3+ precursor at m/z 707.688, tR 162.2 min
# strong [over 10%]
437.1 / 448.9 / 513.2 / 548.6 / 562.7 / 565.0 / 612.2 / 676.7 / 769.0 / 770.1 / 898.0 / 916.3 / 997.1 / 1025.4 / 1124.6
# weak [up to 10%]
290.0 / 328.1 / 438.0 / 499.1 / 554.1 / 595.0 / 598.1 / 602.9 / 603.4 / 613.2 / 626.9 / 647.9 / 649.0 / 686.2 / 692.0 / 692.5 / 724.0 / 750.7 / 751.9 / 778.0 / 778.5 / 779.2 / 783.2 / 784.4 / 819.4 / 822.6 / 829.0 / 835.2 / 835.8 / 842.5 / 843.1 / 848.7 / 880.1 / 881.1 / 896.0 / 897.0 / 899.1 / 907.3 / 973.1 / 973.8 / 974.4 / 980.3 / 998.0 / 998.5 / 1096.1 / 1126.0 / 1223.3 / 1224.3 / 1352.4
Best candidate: [TMTpro]-FTTELEVVEGM[Oxidation]QFDR (prob. 99%)
Calculated mass: 2120.0421 Da | Observed mass: 2120.042 Da
Fragment annotation: y_2 = 290.0, y_3 = 437.1, y_3 iso1 = 438.0, y_8^2 = 499.1, b_6^2 = 513.2, y_9^2 = 548.6, b_7^2 = 562.7, y_4 = 565.0, b_8^2 = 612.2, b_9^2 = 676.7, y_6 = 769.0, y_6 iso1 = 770.1, b_11^2 = 779.2, b_4 = 783.2, y_14^2 = 835.2, y_7-H2O = 880.1, y_7-H2O iso1 = 881.1, y_7 = 898.0, y_7 iso1 = 899.1, b_13-H2O^2 = 907.3, b_13^2 = 916.3, b_14^2 = 973.8, y_8-NH3 = 980.3, y_8 = 997.1, y_8 iso1 = 998.0, b_6 = 1025.4, y_9 = 1096.1, b_7 = 1124.6, b_8 = 1223.3, b_8 iso1 = 1224.3, b_9 = 1352.4

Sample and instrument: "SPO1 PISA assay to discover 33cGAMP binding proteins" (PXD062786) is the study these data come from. Sample from Bacillus phage SPO1. Conditions of this sample: material: phage-infected cell lysate; extract: soluble protein after heat treatment (PISA); multiplexed conditions: buffer control, 3′3′-cGAMP 200 µM, 3′3′-cGG 200 µM; heat gradient 48–58 °C. Digested with trypsin. The instrument was Orbitrap Eclipse, and the fragmentation method was CID. Fragment m/z values are accurate only to about 0.5.